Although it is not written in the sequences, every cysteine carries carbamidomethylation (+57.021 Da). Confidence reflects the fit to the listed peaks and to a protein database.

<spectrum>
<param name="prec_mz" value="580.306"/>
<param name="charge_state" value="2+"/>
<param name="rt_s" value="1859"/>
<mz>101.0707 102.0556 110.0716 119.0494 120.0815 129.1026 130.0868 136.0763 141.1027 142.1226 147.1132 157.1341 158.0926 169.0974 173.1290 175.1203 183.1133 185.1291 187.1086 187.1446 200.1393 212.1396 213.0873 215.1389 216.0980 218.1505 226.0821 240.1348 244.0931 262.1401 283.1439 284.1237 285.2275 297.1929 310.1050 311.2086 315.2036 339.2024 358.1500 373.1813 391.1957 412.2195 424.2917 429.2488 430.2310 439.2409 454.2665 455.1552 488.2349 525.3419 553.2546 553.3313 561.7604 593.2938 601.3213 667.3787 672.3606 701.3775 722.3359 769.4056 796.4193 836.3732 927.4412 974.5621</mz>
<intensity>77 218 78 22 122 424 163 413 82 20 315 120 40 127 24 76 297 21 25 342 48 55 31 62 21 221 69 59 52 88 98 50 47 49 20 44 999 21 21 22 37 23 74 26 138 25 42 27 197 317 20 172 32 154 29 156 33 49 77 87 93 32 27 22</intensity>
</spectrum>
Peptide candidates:
- KFDPALPEDK [very high, 99%]
Chemical formula: C53H82N12O17; Theoretical neutral mass: 1158.5921 Da; Bonds covered: 5 of 9; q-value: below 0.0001; Source protein: Uncharacterized protein (HMPREF9195_00840, A0AA87NSV0); Measured neutral mass: 1158.597 Da; Residues whose order the peaks leave open: K1-D3, P4-A5, P7-E8
Identified fragments: 102.0556: E immonium; 120.0815: F immonium; 129.1026: y1-H2O; 130.0868: y1-NH3; 147.1132: y1; 262.1401: y2; 373.1813: b3-H2O; 391.1957: b3; 488.2349: y4; 601.3213: y5; 672.3606: b6; 769.4056: y7

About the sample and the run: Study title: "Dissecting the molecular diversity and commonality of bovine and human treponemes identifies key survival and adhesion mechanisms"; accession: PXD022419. The proteins were cleaved with trypsin. Recorded on Q Exactive.